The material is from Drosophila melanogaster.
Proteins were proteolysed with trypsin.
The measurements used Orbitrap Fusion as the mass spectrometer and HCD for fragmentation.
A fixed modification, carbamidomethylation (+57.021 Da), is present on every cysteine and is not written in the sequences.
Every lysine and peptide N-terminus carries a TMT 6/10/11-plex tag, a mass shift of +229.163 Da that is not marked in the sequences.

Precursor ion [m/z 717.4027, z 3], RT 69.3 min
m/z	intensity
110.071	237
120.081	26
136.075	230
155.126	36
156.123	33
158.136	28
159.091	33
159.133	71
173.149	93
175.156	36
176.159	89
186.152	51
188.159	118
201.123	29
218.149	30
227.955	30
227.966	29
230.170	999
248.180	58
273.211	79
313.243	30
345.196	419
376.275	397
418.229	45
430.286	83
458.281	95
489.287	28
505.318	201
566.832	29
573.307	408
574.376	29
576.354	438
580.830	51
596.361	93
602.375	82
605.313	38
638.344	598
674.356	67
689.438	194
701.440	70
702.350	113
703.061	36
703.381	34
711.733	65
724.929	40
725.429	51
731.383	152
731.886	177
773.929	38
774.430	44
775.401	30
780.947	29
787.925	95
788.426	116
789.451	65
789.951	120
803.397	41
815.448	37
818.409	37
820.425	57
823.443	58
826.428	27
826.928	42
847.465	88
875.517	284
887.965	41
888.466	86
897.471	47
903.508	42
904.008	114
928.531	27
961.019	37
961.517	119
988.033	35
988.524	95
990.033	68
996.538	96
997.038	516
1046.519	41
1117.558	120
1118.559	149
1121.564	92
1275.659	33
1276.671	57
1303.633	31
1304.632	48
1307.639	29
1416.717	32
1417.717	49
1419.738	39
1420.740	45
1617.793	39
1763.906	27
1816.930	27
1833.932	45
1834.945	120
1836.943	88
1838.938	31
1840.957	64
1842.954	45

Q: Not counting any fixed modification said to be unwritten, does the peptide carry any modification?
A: No.

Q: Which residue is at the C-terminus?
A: K, that is, lysine.

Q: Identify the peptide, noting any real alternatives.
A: DIDETKDWIAEK
Match confidence: 99%

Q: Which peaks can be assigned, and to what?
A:
imm(W): 159.091
cleaved tag: 230.170
b1+: 345.196
y1+: 376.275
a2+: 430.286
b2+: 458.281
y2+: 505.318
b3+: 573.307
y3+: 576.354
b6++: 580.830
b7++: 638.344
a4+: 674.356
y4+: 689.438
b4+: 702.350
internal DETK: 703.381
parent-NH3+++: 711.733
y8++: 724.929
y8++ iso1: 725.429
b8++: 731.383
b8++ iso1: 731.886
a5+: 775.401
b9++: 787.925
b9++ iso1: 788.426
y9++: 789.451
y9++ iso1: 789.951
b5+: 803.397
b10++: 823.443
y5+: 875.517
b11++: 887.965
b11++ iso1: 888.466
y11++: 903.508

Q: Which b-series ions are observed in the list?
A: b1, b2, b3, b4, b5, b6, b7, b8, b9, b10 and b11.

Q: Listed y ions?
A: y1, y2, y3, y4, y5, y8, y9 and y11.